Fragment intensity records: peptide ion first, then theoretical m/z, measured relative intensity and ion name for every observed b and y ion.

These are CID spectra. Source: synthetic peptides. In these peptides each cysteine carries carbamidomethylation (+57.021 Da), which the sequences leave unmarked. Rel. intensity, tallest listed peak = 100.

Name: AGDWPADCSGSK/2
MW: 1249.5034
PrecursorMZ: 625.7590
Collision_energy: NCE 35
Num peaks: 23
234.14 1 y2
244.09 3 b3
291.17 1 y3
327.13 1 y6^2
378.20 1 y4
411.18 2 y8^2
430.17 26 b4
504.22 16 y9^2
527.22 3 b5
538.23 6 y5
561.73 1 y10^2
590.24 3 y11^2
598.26 4 b6
653.26 5 y6
713.29 2 b7
724.29 6 y7
821.35 100 y8
873.32 1 b8
960.35 1 b9
1007.43 3 y9
1017.37 1 b10
1104.41 1 b11
1122.45 1 y10

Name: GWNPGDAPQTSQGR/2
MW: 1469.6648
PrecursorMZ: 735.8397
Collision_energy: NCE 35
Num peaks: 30
232.14 1 y2
244.11 4 b2
358.15 7 b3
360.20 2 y3
387.20 1 y7^2
422.72 1 y8^2
447.23 5 y4
455.20 2 b4
480.23 1 y9^2
508.74 1 y10^2
512.23 1 b5
548.28 10 y5
557.27 100 y11^2
614.29 54 y12^2
627.25 9 b6
676.34 1 y6
698.29 15 b7
707.33 4 y13^2
773.39 53 y7
795.34 1 b8
844.43 29 y8
923.40 2 b9
959.45 6 y9
1016.48 4 y10
1024.45 2 b10
1111.48 1 b11
1113.53 58 y11
1227.57 2 y12
1239.54 2 b12
1296.56 1 b13

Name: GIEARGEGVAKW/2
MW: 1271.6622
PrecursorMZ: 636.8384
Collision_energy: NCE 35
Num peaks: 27
205.10 3 y1
300.16 1 b3
333.19 11 y2
345.18 1 y6^2
357.18 1 b7^2
371.19 1 b4
404.23 9 y3
435.23 1 b9^2
470.75 1 b10^2
487.26 12 y9^2
503.30 1 y4
527.29 6 b5
534.79 8 b11^2
551.79 6 y10^2
560.32 9 y5
584.32 2 b6
608.33 2 y11^2
689.36 1 y6
713.36 17 b7
746.38 3 y7
770.38 9 b8
869.45 57 b9
902.48 1 y8
940.48 100 b10
973.52 2 y9
1068.58 18 b11
1102.56 2 y10

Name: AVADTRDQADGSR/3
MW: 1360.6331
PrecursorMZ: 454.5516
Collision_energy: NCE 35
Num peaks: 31
171.11 11 b2
175.12 1 y1
217.60 1 y4^2
242.15 2 b3
253.12 1 y5^2
262.15 1 y2
307.67 1 b6^2
317.15 1 y6^2
319.17 2 y3
357.18 1 b4
365.18 1 b7^2
374.66 1 y7^2
429.21 2 b8^2
434.20 4 y4
464.73 1 b9^2
503.24 11 y9^2
505.24 1 y5
522.24 1 b10^2
550.75 1 b11^2
560.75 11 y10^2
594.27 1 b12^2
596.27 100 y11^2
614.33 1 b6
633.30 1 y6
645.81 1 y12^2
729.35 1 b7
748.32 1 y7
857.41 1 b8
928.45 1 b9
1005.47 1 y9
1043.48 1 b10

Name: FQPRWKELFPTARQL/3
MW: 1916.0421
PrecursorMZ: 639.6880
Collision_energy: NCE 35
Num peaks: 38
208.63 1 y3^2
244.15 1 y4^2
260.16 3 y2
265.15 1 b4^2
276.13 17 b2
343.20 20 y6^2
358.19 2 b5^2
373.19 1 b3
416.26 7 y3
416.74 7 y7^2
422.23 1 b6^2
473.28 2 y8^2
486.76 5 b7^2
487.30 8 y4
529.29 6 b4
537.80 6 y9^2
543.30 11 b8^2
588.35 15 y5
616.83 49 b9^2
665.36 4 b10^2
685.40 100 y6
694.89 1 y11^2
715.37 3 b5
715.88 3 b11^2
751.40 3 b12^2
772.94 4 y12^2
821.46 75 y13^2
829.45 6 b13^2
832.47 14 y7
843.46 6 b6
885.49 3 y14^2
893.48 7 b14^2
945.55 5 y8
972.51 2 b7
1074.59 2 y9
1085.59 4 b8
1232.66 8 b9
1388.77 1 y11